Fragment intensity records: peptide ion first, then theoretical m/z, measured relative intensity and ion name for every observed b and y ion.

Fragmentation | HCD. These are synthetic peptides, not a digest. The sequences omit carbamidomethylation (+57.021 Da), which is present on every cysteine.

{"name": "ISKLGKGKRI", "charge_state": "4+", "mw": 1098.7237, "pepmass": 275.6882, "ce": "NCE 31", "m_z": [237.16,288.20,301.21,329.22,329.55,329.72,386.26,416.30,450.31,473.32,601.41,658.44,771.52], "rel_int": [5,9,20,4,7,100,66,9,6,82,13,60,5], "annotation": ["y4++","y2","y5++","b3","y9+++","y6++","y7++","y3","y8++","y4","y5","y6","y7"]}

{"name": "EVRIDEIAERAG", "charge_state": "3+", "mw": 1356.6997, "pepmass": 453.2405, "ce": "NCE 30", "m_z": [252.13,303.18,308.67,385.22,432.22,503.26,565.30,613.33,614.84,616.34,742.37,745.38,855.46], "rel_int": [4,7,1,2,29,100,6,10,2,9,39,1,4], "annotation": ["y5++","y3","y6++","b3","y4","y5","y10++","b5","y11++","y6","b6","y7","b7"]}

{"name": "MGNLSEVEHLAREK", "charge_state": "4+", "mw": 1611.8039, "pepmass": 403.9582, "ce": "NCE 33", "m_z": [147.11,189.07,251.82,252.15,276.16,303.11,308.69,327.85,377.22,416.20,432.26,441.74,491.28,503.29,555.80,599.31,616.38,655.86,753.44,882.48,981.55,1110.59], "rel_int": [18,26,2,3,5,90,6,2,100,13,16,39,53,90,47,72,96,15,51,32,7,1], "annotation": ["y1","b2","y6+++","y4++","y2","b3","y5++","y8+++","y6++","b4","y3","y7++","y8++","y4","y9++","y10++","y5","y11++","y6","y7","y8","y9"]}

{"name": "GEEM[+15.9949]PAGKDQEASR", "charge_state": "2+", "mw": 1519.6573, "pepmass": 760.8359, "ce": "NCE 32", "m_z": [175.12,187.07,262.15,316.11,333.19,462.23,463.15,481.24,529.76,560.20,590.29,603.28,631.24,667.80,688.26,705.32,833.41,890.43,931.38,961.47,1058.52], "rel_int": [2,15,1,33,9,2,12,2,45,2,16,19,2,14,2,17,7,30,2,14,100], "annotation": ["y1","b2","y2","b3","y3","y4","b4","y9++","y10++","b5","y5","y11++","b6","y12++","b7","y6","y7","y8","b9","y9","y10"]}

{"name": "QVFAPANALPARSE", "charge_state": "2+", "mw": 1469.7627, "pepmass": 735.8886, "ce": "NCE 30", "m_z": [148.06,228.13,375.20,391.19,446.24,462.23,513.27,548.79,559.28,672.37,743.40,799.41,857.45,912.49,928.48,1025.54,1096.57,1243.64], "rel_int": [2,61,41,2,11,1,18,5,41,12,7,1,8,1,5,100,19,34], "annotation": ["y1","b2","b3","y3","b4","y4","y10++","y11++","y5","y6","y7","b8","y8","b9","y9","y10","y11","y12"]}

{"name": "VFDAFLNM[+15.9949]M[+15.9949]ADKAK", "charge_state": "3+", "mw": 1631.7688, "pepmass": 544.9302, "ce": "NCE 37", "m_z": [147.11,218.15,247.14,346.24,362.17,413.69,433.21,461.27,470.71,527.26,532.31,600.79,636.31,679.34,693.82,826.38,940.42,1053.51], "rel_int": [91,75,78,88,47,9,6,44,41,38,50,34,12,50,9,34,100,53], "annotation": ["y1","y2","b2","y3","b3","y7++","b4","y4","y8++","y9++","y5","y10++","y11++","y6","y12++","y7","y8","y9"]}

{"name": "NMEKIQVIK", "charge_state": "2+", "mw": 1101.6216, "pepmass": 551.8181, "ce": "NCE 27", "m_z": [147.11,246.09,260.20,359.27,364.76,372.69,375.13,422.22,429.28,478.77,487.32,494.80,503.23,600.41,616.31,728.50,744.37,843.44,857.55,956.52], "rel_int": [67,60,39,14,2,6,31,13,13,3,24,65,6,54,15,54,17,51,100,29], "annotation": ["y1","b2","y2","y3","y6++","b6++","b3","b7++","y7++","b8++","y4","y8++","b4","y5","b5","y6","b6","b7","y7","b8"]}

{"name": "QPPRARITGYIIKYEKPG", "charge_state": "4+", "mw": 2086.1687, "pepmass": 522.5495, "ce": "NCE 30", "m_z": [173.09,297.15,301.19,361.20,417.74,430.23,489.29,553.32,570.82,593.29,596.34,627.36,639.04,683.90,721.39,747.95,834.47], "rel_int": [49,14,9,20,10,7,5,10,67,63,9,100,48,90,36,21,7], "annotation": ["y2","y5++","y3","y6++","y7++","y4","b9++","b14+++","b10++","y5","b15+++","b11++","b16+++","b12++","y6","b13++","y7"]}

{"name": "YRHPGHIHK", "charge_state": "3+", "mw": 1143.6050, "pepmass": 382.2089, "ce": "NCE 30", "m_z": [147.11,229.12,267.66,284.17,296.17,306.16,320.17,344.70,374.69,397.26,431.23,457.23,499.76,534.31,591.34,611.30,688.39,748.36,861.45], "rel_int": [37,21,9,39,2,7,100,36,49,12,10,95,7,10,25,31,12,44,37], "annotation": ["y1","b3++","y4++","y2","y5++","b5++","b2","y6++","b6++","y3","b7++","b3","b8++","y4","y5","b5","y6","b6","b7"]}

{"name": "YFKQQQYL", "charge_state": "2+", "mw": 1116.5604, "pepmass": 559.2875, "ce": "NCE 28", "m_z": [132.10,284.15,295.17,311.14,348.18,412.21,493.74,567.29,695.35,807.44,823.41,954.50,986.47], "rel_int": [36,17,71,49,11,25,12,16,32,100,68,43,15], "annotation": ["y1","b4++","y2","b2","b5++","b6++","b7++","b4","b5","y6","b6","y7","b7"]}

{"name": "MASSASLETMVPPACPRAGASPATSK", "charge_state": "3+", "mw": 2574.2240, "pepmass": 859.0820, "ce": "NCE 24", "m_z": [203.08,377.15,448.19,648.30,685.85,734.37,777.34,783.91,849.43,878.39,899.95,964.47,1009.43,1021.01,1064.53,1100.05,1108.50,1143.56,1187.08,1370.68,1467.74], "rel_int": [2,1,2,2,3,100,3,21,10,2,18,19,3,7,13,2,5,1,3,2,5], "annotation": ["b2","b4","b5","b7","y14++","y15++","b8","y16++","y17++","b9","y18++","y19++","b10","y20++","y21++","y22++","b11","y23++","y24++","y14","y15"]}

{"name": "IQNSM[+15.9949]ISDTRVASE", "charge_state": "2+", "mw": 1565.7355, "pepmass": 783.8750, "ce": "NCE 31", "m_z": [148.06,235.09,242.15,356.19,443.22,561.30,581.78,590.26,631.31,662.35,703.34,727.33,777.37,864.41,977.49,1124.53,1211.56,1261.62,1325.60], "rel_int": [7,20,100,18,6,10,6,12,8,72,8,8,22,92,51,21,26,43,66], "annotation": ["y1","y2","b2","b3","b4","y5","b10++","b5","b11++","y6","b6","y13++","y7","y8","y9","y10","y11","b11","y12"]}